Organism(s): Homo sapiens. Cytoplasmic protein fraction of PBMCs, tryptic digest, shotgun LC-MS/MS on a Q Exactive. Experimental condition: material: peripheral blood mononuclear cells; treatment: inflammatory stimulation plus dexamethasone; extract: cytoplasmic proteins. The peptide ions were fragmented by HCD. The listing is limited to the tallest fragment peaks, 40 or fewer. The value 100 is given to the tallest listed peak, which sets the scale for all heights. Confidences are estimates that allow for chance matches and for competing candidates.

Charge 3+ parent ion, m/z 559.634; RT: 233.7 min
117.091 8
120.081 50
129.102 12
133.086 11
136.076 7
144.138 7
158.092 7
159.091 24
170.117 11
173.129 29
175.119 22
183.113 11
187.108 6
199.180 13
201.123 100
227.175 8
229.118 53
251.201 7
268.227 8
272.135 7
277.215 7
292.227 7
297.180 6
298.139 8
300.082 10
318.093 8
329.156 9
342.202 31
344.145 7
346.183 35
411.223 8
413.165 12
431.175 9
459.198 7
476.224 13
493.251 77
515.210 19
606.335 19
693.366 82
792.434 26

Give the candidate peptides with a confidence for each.
1. DLLLDDSLVSIFGNR [high]

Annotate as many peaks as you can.
120.08 Imm-F, 158.09 y1-NH3, 175.12 y1, 187.11 int(VS), 199.18 int(LL-CO), 201.12 a2, 227.18 int(LL), 229.12 b2, 272.14 y2-NH3, 300.08 int(DDS-H2O), 318.09 int(DDS), 329.16 y3-NH3, 342.20 b3, 344.15 int(LDD), 346.18 y3, 431.18 int(LDDS), 476.22 y4-NH3, 493.25 y4, 606.34 y5, 693.37 y6, 792.43 y7

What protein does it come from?
Peroxiredoxin-5, mitochondrial (PRDX5, P30044), residues 162 to 176.

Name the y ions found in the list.
y1, y3, y4, y5, y6 and y7.

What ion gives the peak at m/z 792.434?
The peak at m/z 792.434 is the ion y7, which here means the last 7 residues (VSIFGNR), charge 1+.

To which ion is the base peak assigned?
That peak, m/z 201.123, is a2: the first 2 residues (DL), charge 1+, minus CO.